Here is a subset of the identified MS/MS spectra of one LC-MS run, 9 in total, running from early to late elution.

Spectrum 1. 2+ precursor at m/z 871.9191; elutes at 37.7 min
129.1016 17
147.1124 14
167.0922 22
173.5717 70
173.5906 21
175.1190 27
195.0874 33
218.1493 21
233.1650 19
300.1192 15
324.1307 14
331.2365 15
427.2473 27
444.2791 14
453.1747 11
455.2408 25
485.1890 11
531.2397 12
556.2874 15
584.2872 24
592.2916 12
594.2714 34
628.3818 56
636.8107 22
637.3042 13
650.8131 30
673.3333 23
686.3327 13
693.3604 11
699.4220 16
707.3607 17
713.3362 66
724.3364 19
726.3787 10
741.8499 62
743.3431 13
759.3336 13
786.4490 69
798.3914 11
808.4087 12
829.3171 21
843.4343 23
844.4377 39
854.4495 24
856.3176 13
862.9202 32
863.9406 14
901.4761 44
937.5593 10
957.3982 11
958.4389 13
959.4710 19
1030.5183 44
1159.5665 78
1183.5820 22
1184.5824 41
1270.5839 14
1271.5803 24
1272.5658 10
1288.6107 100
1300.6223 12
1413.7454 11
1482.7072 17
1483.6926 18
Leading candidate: FIGHEEEDSAPTGVVR, 99%
PTMs: none | Neutral mass: 1741.824 Da | Order not shown by the fragments: G3-H4, P11-V15
Peak assignments:
129.1016 17 unassigned
147.1124 14 unassigned
167.0922 22 int GH-CO
173.5717 70 unassigned
173.5906 21 unassigned
175.1190 27 y1
195.0874 33 int GH
218.1493 21 unassigned
233.1650 19 a2
300.1192 15 unassigned
324.1307 14 int GHE
331.2365 15 unassigned
427.2473 27 a4
444.2791 14 unassigned
453.1747 11 int GHEE
455.2408 25 b4
485.1890 11 unassigned
531.2397 12 unassigned
556.2874 15 a5
584.2872 24 b5
592.2916 12 unassigned
594.2714 34 unassigned
628.3818 56 y6
636.8107 22 unassigned
637.3042 13 unassigned
650.8131 30 unassigned
673.3333 23 unassigned
686.3327 13 unassigned
693.3604 11 unassigned
699.4220 16 y7
707.3607 17 unassigned
713.3362 66 b6
724.3364 19 unassigned
726.3787 10 unassigned
741.8499 62 y14^2
743.3431 13 unassigned
759.3336 13 unassigned
786.4490 69 y8
798.3914 11 y15^2
808.4087 12 unassigned
829.3171 21 unassigned
843.4343 23 unassigned
844.4377 39 unassigned
854.4495 24 unassigned
856.3176 13 unassigned
862.9202 32 prec-H2O^2
863.9406 14 unassigned
901.4761 44 y9
937.5593 10 unassigned
957.3982 11 b8
958.4389 13 unassigned
959.4710 19 unassigned
1030.5183 44 y10
1159.5665 78 y11
1183.5820 22 unassigned
1184.5824 41 unassigned
1270.5839 14 y12-H2O
1271.5803 24 y12-NH3
1272.5658 10 unassigned
1288.6107 100 y12
1300.6223 12 unassigned
1413.7454 11 unassigned
1482.7072 17 y14
1483.6926 18 unassigned

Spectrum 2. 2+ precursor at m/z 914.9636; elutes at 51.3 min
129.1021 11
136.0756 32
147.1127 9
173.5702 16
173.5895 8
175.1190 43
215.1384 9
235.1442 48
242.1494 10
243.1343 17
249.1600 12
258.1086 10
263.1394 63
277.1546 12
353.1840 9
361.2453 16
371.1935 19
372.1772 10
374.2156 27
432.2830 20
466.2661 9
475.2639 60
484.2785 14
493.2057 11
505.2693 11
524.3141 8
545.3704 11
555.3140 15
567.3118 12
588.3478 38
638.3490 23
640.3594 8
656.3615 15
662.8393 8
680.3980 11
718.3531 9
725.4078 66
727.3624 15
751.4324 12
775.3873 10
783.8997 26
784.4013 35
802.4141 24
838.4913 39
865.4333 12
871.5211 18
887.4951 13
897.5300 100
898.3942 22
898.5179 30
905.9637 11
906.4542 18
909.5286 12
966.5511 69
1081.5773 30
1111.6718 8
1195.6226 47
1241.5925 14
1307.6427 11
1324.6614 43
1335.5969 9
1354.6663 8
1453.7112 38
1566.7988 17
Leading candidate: VYLEENDGALHISNVR, 99%
PTMs: none | Neutral mass: 1827.913 Da | Order not shown by the fragments: S13-V15
Peak assignments:
129.1021 11 unassigned
136.0756 32 Imm-Y
147.1127 9 unassigned
173.5702 16 unassigned
173.5895 8 unassigned
175.1190 43 y1
215.1384 9 int LE-CO
235.1442 48 a2
242.1494 10 int GAL
243.1343 17 int LE
249.1600 12 int YL-CO
258.1086 10 unassigned
263.1394 63 b2
277.1546 12 int YL
353.1840 9 unassigned
361.2453 16 unassigned
371.1935 19 unassigned
372.1772 10 int LEE
374.2156 27 unassigned
432.2830 20 unassigned
466.2661 9 unassigned
475.2639 60 y4
484.2785 14 unassigned
493.2057 11 unassigned
505.2693 11 b4
524.3141 8 unassigned
545.3704 11 unassigned
555.3140 15 unassigned
567.3118 12 unassigned
588.3478 38 y5
638.3490 23 unassigned
640.3594 8 unassigned
656.3615 15 unassigned
662.8393 8 y12^2
680.3980 11 unassigned
718.3531 9 y13-H2O^2
725.4078 66 y6
727.3624 15 y13^2
751.4324 12 unassigned
775.3873 10 y14-NH3^2
783.8997 26 y14^2
784.4013 35 y14^2 M+1
802.4141 24 unassigned
838.4913 39 y7
865.4333 12 y15^2
871.5211 18 unassigned
887.4951 13 unassigned
897.5300 100 unassigned
898.3942 22 unassigned
898.5179 30 unassigned
905.9637 11 prec-H2O^2
906.4542 18 prec-NH3^2
909.5286 12 y8
966.5511 69 y9
1081.5773 30 y10
1111.6718 8 unassigned
1195.6226 47 y11
1241.5925 14 b11
1307.6427 11 y12-NH3
1324.6614 43 y12
1335.5969 9 unassigned
1354.6663 8 b12
1453.7112 38 y13
1566.7988 17 y14

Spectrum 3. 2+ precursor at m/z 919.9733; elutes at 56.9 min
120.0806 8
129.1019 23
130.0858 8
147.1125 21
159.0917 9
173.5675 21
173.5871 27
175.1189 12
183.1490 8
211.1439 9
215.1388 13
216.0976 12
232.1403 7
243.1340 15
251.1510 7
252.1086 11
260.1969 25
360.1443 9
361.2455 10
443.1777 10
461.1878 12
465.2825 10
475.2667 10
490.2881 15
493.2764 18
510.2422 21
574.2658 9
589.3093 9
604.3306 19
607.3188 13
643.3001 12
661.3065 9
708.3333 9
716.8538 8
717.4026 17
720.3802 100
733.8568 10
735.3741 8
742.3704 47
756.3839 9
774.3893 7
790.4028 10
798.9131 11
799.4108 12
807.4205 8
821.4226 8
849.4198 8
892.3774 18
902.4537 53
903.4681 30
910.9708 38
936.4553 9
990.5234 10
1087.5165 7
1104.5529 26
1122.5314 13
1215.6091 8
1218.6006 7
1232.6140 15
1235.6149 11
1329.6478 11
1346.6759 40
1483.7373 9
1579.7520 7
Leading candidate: ELLHNQNSWLNTELK, 99%
PTMs: none | Neutral mass: 1837.932 Da | Order not shown by the fragments: E1-L2, T12-E13
Peak assignments:
120.0806 8 unassigned
129.1019 23 y1-H2O
130.0858 8 y1-NH3
147.1125 21 y1
159.0917 9 Imm-W
173.5675 21 unassigned
173.5871 27 unassigned
175.1189 12 unassigned
183.1490 8 unassigned
211.1439 9 unassigned
215.1388 13 a2
216.0976 12 int NT
232.1403 7 unassigned
243.1340 15 b2
251.1510 7 int LH
252.1086 11 int HN
260.1969 25 y2
360.1443 9 unassigned
361.2455 10 unassigned
443.1777 10 unassigned
461.1878 12 unassigned
465.2825 10 a4
475.2667 10 b4-H2O
490.2881 15 y4
493.2764 18 b4
510.2422 21 unassigned
574.2658 9 unassigned
589.3093 9 b5-H2O
604.3306 19 y5
607.3188 13 b5
643.3001 12 unassigned
661.3065 9 unassigned
708.3333 9 unassigned
716.8538 8 b12-H2O^2
717.4026 17 y6
720.3802 100 unassigned
733.8568 10 y12-NH3^2
735.3741 8 b6
742.3704 47 y12^2
756.3839 9 unassigned
774.3893 7 unassigned
790.4028 10 y13-NH3^2
798.9131 11 y13^2
799.4108 12 y13^2 M+1
807.4205 8 unassigned
821.4226 8 a7
849.4198 8 b7
892.3774 18 unassigned
902.4537 53 unassigned
903.4681 30 unassigned
910.9708 38 prec-H2O^2
936.4553 9 b8
990.5234 10 y8
1087.5165 7 unassigned
1104.5529 26 y9
1122.5314 13 b9
1215.6091 8 y10-NH3
1218.6006 7 b10-NH3
1232.6140 15 y10
1235.6149 11 b10
1329.6478 11 y11-NH3
1346.6759 40 y11
1483.7373 9 y12
1579.7520 7 b13

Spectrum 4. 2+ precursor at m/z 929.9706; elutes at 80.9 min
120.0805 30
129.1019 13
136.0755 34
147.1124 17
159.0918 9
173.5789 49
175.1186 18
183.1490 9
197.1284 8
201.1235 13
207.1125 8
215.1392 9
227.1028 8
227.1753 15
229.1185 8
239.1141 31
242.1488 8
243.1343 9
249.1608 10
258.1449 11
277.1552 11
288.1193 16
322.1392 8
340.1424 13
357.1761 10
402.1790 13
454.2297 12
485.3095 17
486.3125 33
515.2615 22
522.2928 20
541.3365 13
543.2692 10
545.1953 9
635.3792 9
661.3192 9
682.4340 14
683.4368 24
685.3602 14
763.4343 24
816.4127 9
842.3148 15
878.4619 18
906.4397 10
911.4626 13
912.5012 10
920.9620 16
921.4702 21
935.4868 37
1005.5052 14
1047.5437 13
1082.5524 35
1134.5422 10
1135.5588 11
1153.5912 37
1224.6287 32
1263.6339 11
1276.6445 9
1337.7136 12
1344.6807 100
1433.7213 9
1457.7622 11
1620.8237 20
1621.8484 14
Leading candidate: HTYLPLEVC(mmts)NIVAGQR, 90%
PTMs: methylthio (MMTS) blocking on C9 | Neutral mass: 1857.927 Da | Order not shown by the fragments: H1-T2, P5-L6, C9-Q15
Peak assignments:
120.0805 30 unassigned
129.1019 13 unassigned
136.0755 34 Imm-Y
147.1124 17 unassigned
159.0918 9 unassigned
173.5789 49 unassigned
175.1186 18 y1
183.1490 9 unassigned
197.1284 8 unassigned
201.1235 13 unassigned
207.1125 8 unassigned
215.1392 9 unassigned
227.1028 8 unassigned
227.1753 15 unassigned
229.1185 8 unassigned
239.1141 31 b2
242.1488 8 unassigned
243.1343 9 unassigned
249.1608 10 unassigned
258.1449 11 unassigned
277.1552 11 unassigned
288.1193 16 unassigned
322.1392 8 unassigned
340.1424 13 unassigned
357.1761 10 unassigned
402.1790 13 b3
454.2297 12 unassigned
485.3095 17 unassigned
486.3125 33 unassigned
515.2615 22 b4
522.2928 20 unassigned
541.3365 13 unassigned
543.2692 10 unassigned
545.1953 9 unassigned
635.3792 9 unassigned
661.3192 9 unassigned
682.4340 14 unassigned
683.4368 24 unassigned
685.3602 14 unassigned
763.4343 24 unassigned
816.4127 9 unassigned
842.3148 15 unassigned
878.4619 18 unassigned
906.4397 10 y8
911.4626 13 unassigned
912.5012 10 unassigned
920.9620 16 prec-H2O^2
921.4702 21 prec-H2O^2 M+1
935.4868 37 unassigned
1005.5052 14 y9
1047.5437 13 unassigned
1082.5524 35 unassigned
1134.5422 10 y10
1135.5588 11 unassigned
1153.5912 37 unassigned
1224.6287 32 unassigned
1263.6339 11 unassigned
1276.6445 9 unassigned
1337.7136 12 unassigned
1344.6807 100 y12
1433.7213 9 unassigned
1457.7622 11 y13
1620.8237 20 y14
1621.8484 14 unassigned

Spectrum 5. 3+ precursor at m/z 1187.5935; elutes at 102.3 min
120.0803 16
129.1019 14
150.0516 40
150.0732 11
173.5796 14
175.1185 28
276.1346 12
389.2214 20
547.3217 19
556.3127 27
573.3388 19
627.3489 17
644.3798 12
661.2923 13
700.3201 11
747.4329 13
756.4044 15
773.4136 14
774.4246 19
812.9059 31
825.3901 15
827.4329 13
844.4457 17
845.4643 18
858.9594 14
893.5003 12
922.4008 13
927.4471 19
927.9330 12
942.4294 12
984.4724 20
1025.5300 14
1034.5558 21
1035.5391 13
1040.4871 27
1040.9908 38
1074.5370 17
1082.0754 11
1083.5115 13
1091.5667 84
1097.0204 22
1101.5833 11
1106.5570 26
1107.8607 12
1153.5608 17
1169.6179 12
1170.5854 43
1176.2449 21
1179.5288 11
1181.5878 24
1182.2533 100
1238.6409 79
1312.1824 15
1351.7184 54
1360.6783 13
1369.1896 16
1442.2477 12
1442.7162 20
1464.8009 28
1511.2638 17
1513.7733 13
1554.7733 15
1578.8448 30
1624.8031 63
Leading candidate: QDPLSHFNMDTLLMTTHNLLFGGTETVGTTLR, 90%
PTMs: none | Neutral mass: 3559.759 Da | Order not shown by the fragments: Q1-D2, P3-F7, N8-L12, L13-H17, G23-E25, T26-V27, G28-L31
Peak assignments:
120.0803 16 Imm-F
129.1019 14 unassigned
150.0516 40 unassigned
150.0732 11 unassigned
173.5796 14 unassigned
175.1185 28 y1
276.1346 12 unassigned
389.2214 20 unassigned
547.3217 19 y5
556.3127 27 unassigned
573.3388 19 unassigned
627.3489 17 unassigned
644.3798 12 unassigned
661.2923 13 b6-NH3
700.3201 11 b12^2
747.4329 13 y7
756.4044 15 unassigned
773.4136 14 unassigned
774.4246 19 unassigned
812.9059 31 unassigned
825.3901 15 b7
827.4329 13 unassigned
844.4457 17 unassigned
845.4643 18 unassigned
858.9594 14 unassigned
893.5003 12 unassigned
922.4008 13 b8-NH3
927.4471 19 unassigned
927.9330 12 unassigned
942.4294 12 unassigned
984.4724 20 unassigned
1025.5300 14 unassigned
1034.5558 21 y10
1035.5391 13 unassigned
1040.4871 27 unassigned
1040.9908 38 unassigned
1074.5370 17 y11-NH3
1082.0754 11 unassigned
1083.5115 13 unassigned
1091.5667 84 y11
1097.0204 22 b19-NH3^2
1101.5833 11 unassigned
1106.5570 26 y30^3
1107.8607 12 unassigned
1153.5608 17 b20-NH3^2
1169.6179 12 unassigned
1170.5854 43 unassigned
1176.2449 21 unassigned
1179.5288 11 unassigned
1181.5878 24 prec-H2O^3
1182.2533 100 unassigned
1238.6409 79 y12
1312.1824 15 unassigned
1351.7184 54 y13
1360.6783 13 unassigned
1369.1896 16 unassigned
1442.2477 12 unassigned
1442.7162 20 unassigned
1464.8009 28 y14
1511.2638 17 unassigned
1513.7733 13 unassigned
1554.7733 15 unassigned
1578.8448 30 y15
1624.8031 63 unassigned

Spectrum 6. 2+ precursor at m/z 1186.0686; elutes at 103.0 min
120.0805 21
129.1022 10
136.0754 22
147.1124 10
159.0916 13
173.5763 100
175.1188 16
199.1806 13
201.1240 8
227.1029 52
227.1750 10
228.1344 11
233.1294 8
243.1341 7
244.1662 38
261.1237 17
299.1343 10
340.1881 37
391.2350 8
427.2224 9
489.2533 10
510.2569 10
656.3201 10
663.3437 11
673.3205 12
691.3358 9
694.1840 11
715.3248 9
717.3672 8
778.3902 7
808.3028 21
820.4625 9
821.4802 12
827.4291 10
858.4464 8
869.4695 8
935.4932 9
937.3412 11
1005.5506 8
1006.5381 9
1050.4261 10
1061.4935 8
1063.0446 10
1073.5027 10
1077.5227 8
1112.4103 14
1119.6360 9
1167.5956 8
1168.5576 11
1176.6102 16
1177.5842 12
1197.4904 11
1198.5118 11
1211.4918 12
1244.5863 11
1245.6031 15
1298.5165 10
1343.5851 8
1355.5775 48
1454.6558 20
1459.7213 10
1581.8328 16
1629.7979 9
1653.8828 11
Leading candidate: IIPEISTYVGTFLEGC(mmts)QDDPK, 99%
PTMs: methylthio (MMTS) blocking on C16 | Neutral mass: 2370.123 Da | Order not shown by the fragments: P3-Y8, G15-D19
Peak assignments:
120.0805 21 Imm-F
129.1022 10 y1-H2O
136.0754 22 Imm-Y
147.1124 10 y1
159.0916 13 unassigned
173.5763 100 unassigned
175.1188 16 unassigned
199.1806 13 a2
201.1240 8 unassigned
227.1029 52 unassigned
227.1750 10 b2
228.1344 11 unassigned
233.1294 8 unassigned
243.1341 7 unassigned
244.1662 38 y2
261.1237 17 unassigned
299.1343 10 unassigned
340.1881 37 int IPE
391.2350 8 unassigned
427.2224 9 int PEIS
489.2533 10 unassigned
510.2569 10 unassigned
656.3201 10 unassigned
663.3437 11 unassigned
673.3205 12 unassigned
691.3358 9 int PEISTY
694.1840 11 unassigned
715.3248 9 unassigned
717.3672 8 unassigned
778.3902 7 unassigned
808.3028 21 y7
820.4625 9 unassigned
821.4802 12 unassigned
827.4291 10 unassigned
858.4464 8 unassigned
869.4695 8 unassigned
935.4932 9 unassigned
937.3412 11 y8
1005.5506 8 unassigned
1006.5381 9 unassigned
1050.4261 10 y9
1061.4935 8 unassigned
1063.0446 10 unassigned
1073.5027 10 unassigned
1077.5227 8 unassigned
1112.4103 14 unassigned
1119.6360 9 unassigned
1167.5956 8 unassigned
1168.5576 11 unassigned
1176.6102 16 unassigned
1177.5842 12 unassigned
1197.4904 11 y10
1198.5118 11 unassigned
1211.4918 12 unassigned
1244.5863 11 unassigned
1245.6031 15 unassigned
1298.5165 10 y11
1343.5851 8 unassigned
1355.5775 48 y12
1454.6558 20 y13
1459.7213 10 unassigned
1581.8328 16 unassigned
1629.7979 9 unassigned
1653.8828 11 unassigned

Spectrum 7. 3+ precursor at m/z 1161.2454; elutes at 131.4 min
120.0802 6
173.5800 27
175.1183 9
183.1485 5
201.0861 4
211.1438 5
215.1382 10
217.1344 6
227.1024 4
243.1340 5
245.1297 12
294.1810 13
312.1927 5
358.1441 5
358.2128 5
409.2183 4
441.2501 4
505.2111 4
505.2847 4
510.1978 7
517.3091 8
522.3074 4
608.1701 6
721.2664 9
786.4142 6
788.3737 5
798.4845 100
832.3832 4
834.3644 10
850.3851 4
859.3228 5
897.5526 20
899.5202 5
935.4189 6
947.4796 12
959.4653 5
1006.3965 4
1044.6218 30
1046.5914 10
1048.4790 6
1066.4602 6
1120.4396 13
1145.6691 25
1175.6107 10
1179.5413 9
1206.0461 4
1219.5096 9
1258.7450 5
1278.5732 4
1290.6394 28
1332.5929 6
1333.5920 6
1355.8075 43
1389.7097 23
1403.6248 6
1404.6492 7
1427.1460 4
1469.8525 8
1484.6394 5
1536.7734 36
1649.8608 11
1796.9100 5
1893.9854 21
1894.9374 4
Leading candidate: LMTPEMFSEILC(mmts)DDLDLNPLTFVPAIASAIR, 90%
PTMs: methylthio (MMTS) blocking on C12 | Neutral mass: 3480.714 Da | Order not shown by the fragments: L1-M2, T3-F7, S8-E9, L11-L17, P24-I26, A27-I30
Peak assignments:
120.0802 6 Imm-F
173.5800 27 unassigned
175.1183 9 y1
183.1485 5 int PL-CO
201.0861 4 unassigned
211.1438 5 int PL
215.1382 10 int LT
217.1344 6 a2
227.1024 4 int PE
243.1340 5 int EI
245.1297 12 b2
294.1810 13 int PLT-H2O
312.1927 5 int PLT
358.1441 5 int PEM
358.2128 5 unassigned
409.2183 4 unassigned
441.2501 4 unassigned
505.2111 4 int PEMF
505.2847 4 unassigned
510.1978 7 unassigned
517.3091 8 y5
522.3074 4 unassigned
608.1701 6 unassigned
721.2664 9 unassigned
786.4142 6 unassigned
788.3737 5 unassigned
798.4845 100 y8
832.3832 4 unassigned
834.3644 10 unassigned
850.3851 4 b7
859.3228 5 unassigned
897.5526 20 y9
899.5202 5 unassigned
935.4189 6 unassigned
947.4796 12 unassigned
959.4653 5 unassigned
1006.3965 4 unassigned
1044.6218 30 y10
1046.5914 10 unassigned
1048.4790 6 unassigned
1066.4602 6 b9
1120.4396 13 unassigned
1145.6691 25 y11
1175.6107 10 unassigned
1179.5413 9 b10
1206.0461 4 unassigned
1219.5096 9 unassigned
1258.7450 5 y12
1278.5732 4 unassigned
1290.6394 28 unassigned
1332.5929 6 unassigned
1333.5920 6 unassigned
1355.8075 43 y13
1389.7097 23 unassigned
1403.6248 6 unassigned
1404.6492 7 unassigned
1427.1460 4 unassigned
1469.8525 8 y14
1484.6394 5 unassigned
1536.7734 36 unassigned
1649.8608 11 unassigned
1796.9100 5 unassigned
1893.9854 21 unassigned
1894.9374 4 unassigned

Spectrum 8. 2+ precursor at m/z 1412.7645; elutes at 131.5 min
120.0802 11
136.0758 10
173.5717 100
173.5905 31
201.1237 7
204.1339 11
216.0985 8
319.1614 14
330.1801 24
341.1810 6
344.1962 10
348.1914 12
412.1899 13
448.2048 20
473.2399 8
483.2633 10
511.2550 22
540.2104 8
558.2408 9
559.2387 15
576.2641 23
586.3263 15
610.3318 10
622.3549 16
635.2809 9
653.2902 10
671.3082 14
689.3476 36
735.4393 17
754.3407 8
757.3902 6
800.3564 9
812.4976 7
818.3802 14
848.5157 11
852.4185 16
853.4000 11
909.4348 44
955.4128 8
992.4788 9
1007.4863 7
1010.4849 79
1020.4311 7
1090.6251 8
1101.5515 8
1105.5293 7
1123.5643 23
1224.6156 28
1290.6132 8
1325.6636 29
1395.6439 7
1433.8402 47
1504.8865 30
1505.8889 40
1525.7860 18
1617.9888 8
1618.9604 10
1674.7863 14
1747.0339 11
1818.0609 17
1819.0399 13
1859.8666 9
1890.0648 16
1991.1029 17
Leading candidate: GSNNTTLFTAAEIAPFVEILLTNLFK, 90%
PTMs: none | Neutral mass: 2823.514 Da | Order not shown by the fragments: G1-A10, P15-I19, T22-K26
Peak assignments:
120.0802 11 Imm-F
136.0758 10 unassigned
173.5717 100 unassigned
173.5905 31 unassigned
201.1237 7 unassigned
204.1339 11 unassigned
216.0985 8 unassigned
319.1614 14 unassigned
330.1801 24 unassigned
341.1810 6 unassigned
344.1962 10 unassigned
348.1914 12 unassigned
412.1899 13 unassigned
448.2048 20 unassigned
473.2399 8 unassigned
483.2633 10 unassigned
511.2550 22 unassigned
540.2104 8 unassigned
558.2408 9 unassigned
559.2387 15 unassigned
576.2641 23 unassigned
586.3263 15 unassigned
610.3318 10 unassigned
622.3549 16 y5
635.2809 9 unassigned
653.2902 10 unassigned
671.3082 14 b7-NH3
689.3476 36 unassigned
735.4393 17 y6
754.3407 8 unassigned
757.3902 6 unassigned
800.3564 9 unassigned
812.4976 7 unassigned
818.3802 14 b8-NH3
848.5157 11 y7
852.4185 16 unassigned
853.4000 11 unassigned
909.4348 44 unassigned
955.4128 8 unassigned
992.4788 9 unassigned
1007.4863 7 b10
1010.4849 79 unassigned
1020.4311 7 unassigned
1090.6251 8 unassigned
1101.5515 8 unassigned
1105.5293 7 unassigned
1123.5643 23 unassigned
1224.6156 28 unassigned
1290.6132 8 unassigned
1325.6636 29 unassigned
1395.6439 7 unassigned
1433.8402 47 y12
1504.8865 30 y13
1505.8889 40 y13 M+1
1525.7860 18 unassigned
1617.9888 8 y14
1618.9604 10 unassigned
1674.7863 14 unassigned
1747.0339 11 y15
1818.0609 17 y16
1819.0399 13 unassigned
1859.8666 9 unassigned
1890.0648 16 unassigned
1991.1029 17 unassigned
Probably co-isolated: VTFYVNENGQC(mmts)SLTTITGYLQEDGK [z=2] - 201.12 = b2, 204.13 = y2, 319.16 = y3, 348.19 = b3, 448.20 = y4, 511.26 = b4, 576.26 = y5, 610.33 = b5, 689.35 = y6, 852.42 = y7, 909.43 = y8, 1010.48 = y9, 1123.56 = y10, 1224.62 = y11, 1325.66 = y12, 1525.79 = y14, 1674.79 = y15, 1859.87 = y17

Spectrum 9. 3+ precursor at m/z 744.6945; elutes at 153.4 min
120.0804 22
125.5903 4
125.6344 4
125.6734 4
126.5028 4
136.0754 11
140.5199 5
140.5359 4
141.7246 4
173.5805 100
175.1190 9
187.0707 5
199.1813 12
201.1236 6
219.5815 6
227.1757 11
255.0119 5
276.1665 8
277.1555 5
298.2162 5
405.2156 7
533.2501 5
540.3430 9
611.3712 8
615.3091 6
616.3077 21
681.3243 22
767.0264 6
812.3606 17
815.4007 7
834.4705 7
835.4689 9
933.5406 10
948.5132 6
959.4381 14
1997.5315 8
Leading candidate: LLIAELAISAC(mmts)EFMFEETR, 90%
PTMs: methylthio (MMTS) blocking on C11 | Neutral mass: 2231.062 Da | Order not shown by the fragments: I3-E5, L6-E12, F15-E16
Peak assignments:
120.0804 22 Imm-F
125.5903 4 unassigned
125.6344 4 unassigned
125.6734 4 unassigned
126.5028 4 unassigned
136.0754 11 unassigned
140.5199 5 unassigned
140.5359 4 unassigned
141.7246 4 unassigned
173.5805 100 unassigned
175.1190 9 y1
187.0707 5 unassigned
199.1813 12 a2
201.1236 6 unassigned
219.5815 6 unassigned
227.1757 11 b2
255.0119 5 unassigned
276.1665 8 y2
277.1555 5 unassigned
298.2162 5 int LIA
405.2156 7 y3
533.2501 5 unassigned
540.3430 9 b5
611.3712 8 unassigned
615.3091 6 unassigned
616.3077 21 unassigned
681.3243 22 y5
767.0264 6 unassigned
812.3606 17 y6
815.4007 7 unassigned
834.4705 7 unassigned
835.4689 9 unassigned
933.5406 10 unassigned
948.5132 6 unassigned
959.4381 14 y7
1997.5315 8 unassigned

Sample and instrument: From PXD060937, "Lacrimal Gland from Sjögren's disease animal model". Taxonomy: Mus musculus. The study compares the lacrimal gland proteome of a mouse model of Sjögren's disease and aqueous-deficient dry eye with wild-type control mice. Lacrimal glands from 38-week-old male NOD-derived NOR/LtJ mice and age- and sex-matched BALB/c controls were analysed by label-free quantitative proteomics. Lacrimal glands lysed in 8 M urea buffer, sonicated; 200 µg protein digested with trypsin/Lys-C on S-Trap; nanoLC (C18, 120 min gradient) on Orbitrap Fusion, DDA top-20 HCD, label-free quantitation. Experimental condition: material: lacrimal gland; strain: NOR/LtJ (NOD-derived); health: Sjögren's disease model (dry eye); time: 38 weeks of age; extract: urea lysate, S-Trap tryptic digest. Proteolytic enzyme: trypsin. For these measurements the instrument was Orbitrap Fusion ETD and fragmentation was done by HCD.